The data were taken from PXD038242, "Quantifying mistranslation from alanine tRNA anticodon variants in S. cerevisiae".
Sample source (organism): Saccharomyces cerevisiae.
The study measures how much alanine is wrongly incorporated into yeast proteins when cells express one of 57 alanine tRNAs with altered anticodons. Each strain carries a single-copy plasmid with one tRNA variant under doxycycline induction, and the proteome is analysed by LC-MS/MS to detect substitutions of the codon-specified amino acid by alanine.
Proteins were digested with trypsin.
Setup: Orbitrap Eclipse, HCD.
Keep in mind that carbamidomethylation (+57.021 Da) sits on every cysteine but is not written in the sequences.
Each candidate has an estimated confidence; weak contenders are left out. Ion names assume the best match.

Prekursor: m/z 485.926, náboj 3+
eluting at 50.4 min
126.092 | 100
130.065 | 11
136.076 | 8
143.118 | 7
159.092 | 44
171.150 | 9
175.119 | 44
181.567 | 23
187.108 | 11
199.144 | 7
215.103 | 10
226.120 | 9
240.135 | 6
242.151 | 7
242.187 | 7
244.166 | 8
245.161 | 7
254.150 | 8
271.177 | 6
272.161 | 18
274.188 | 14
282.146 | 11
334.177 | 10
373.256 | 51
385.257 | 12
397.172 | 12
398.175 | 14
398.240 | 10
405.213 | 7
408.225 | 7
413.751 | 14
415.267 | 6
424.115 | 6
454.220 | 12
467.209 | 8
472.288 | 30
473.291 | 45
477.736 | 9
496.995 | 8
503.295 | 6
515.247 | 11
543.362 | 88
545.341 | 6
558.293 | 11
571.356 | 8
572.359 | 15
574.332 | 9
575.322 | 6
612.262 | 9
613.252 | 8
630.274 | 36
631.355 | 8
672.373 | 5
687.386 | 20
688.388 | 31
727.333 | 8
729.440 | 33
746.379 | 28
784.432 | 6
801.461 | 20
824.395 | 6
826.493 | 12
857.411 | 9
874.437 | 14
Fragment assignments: 175.12 = y1 +R, 274.19 = y2 +V, 373.26 = y3 +V, 543.36 = y4 +K(ac), 729.44 = y5 +W, 826.49 = y6 +P, 413.75 = y6^2+, 272.16 = b2 +K(ac)T, 515.25 = b4 +EN, 630.27 = b5 +D, 727.33 = b6 +P, 254.15 = b2-18, 612.26 = b5-18, 613.25 = b5-17, 143.12 = a1, 244.17 = a2, 126.09 = immonium K(ac)-17, 159.09 = immonium W
Call: K(ac)TENDPWK(ac)VVR (highly likely)
Mods: acetylation on K1 and acetylation on K8
Calculated monoisotopic mass: 1454.7518 Da
From protein: Pyridoxamine 5'-phosphate oxidase (PDX3, P38075)
Position in protein: 215-225
Taxon: Saccharomyces cerevisiae
Neutral mass: 1454.756 Da